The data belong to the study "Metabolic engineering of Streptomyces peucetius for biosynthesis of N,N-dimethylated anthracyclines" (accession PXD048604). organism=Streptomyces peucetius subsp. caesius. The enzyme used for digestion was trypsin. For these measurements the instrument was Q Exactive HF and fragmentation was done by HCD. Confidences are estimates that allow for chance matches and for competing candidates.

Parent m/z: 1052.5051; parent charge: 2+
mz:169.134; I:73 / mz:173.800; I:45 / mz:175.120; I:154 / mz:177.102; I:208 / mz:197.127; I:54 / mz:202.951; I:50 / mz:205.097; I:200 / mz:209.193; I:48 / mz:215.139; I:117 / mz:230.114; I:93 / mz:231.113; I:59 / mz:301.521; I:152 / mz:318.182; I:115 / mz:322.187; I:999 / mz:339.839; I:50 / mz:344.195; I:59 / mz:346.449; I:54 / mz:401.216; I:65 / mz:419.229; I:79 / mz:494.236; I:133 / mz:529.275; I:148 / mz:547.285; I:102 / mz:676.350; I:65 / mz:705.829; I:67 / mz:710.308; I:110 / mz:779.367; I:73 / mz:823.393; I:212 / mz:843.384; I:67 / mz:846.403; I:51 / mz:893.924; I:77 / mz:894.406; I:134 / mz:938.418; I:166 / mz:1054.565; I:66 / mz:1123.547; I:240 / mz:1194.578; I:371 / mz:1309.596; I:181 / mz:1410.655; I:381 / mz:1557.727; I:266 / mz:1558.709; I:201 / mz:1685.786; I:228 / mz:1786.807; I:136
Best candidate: GFLTGAFTDAGKDLSEGDFR - 99%
Modified residues: none | Elemental formula: C93H138N24O32 | Calculated mass: 2102.9909 Da | Explained intensity: 83% | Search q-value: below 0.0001 | Neutral mass: 2102.996 Da | Order taken from the database: G1-F2, G5-A6, G11-K12, S15-E16, G17-D18
Ion assignments:
175.120 y1
322.187 y2
494.236 y4
710.308 y6
823.393 y7
938.418 y8
1123.547 y10
1194.578 y11
1309.596 y12
1410.655 y13
705.829 y13++
1557.727 y14
779.367 y14++
1685.786 y16
843.384 y16++
1786.807 y17
893.924 y17++
205.097 b2
318.182 b3
419.229 b4
547.285 b6
401.216 b4-H2O
529.275 b6-H2O
676.350 b7-H2O
177.102 a2
197.127 int LT-H2O
215.139 int LT
230.114 int TGA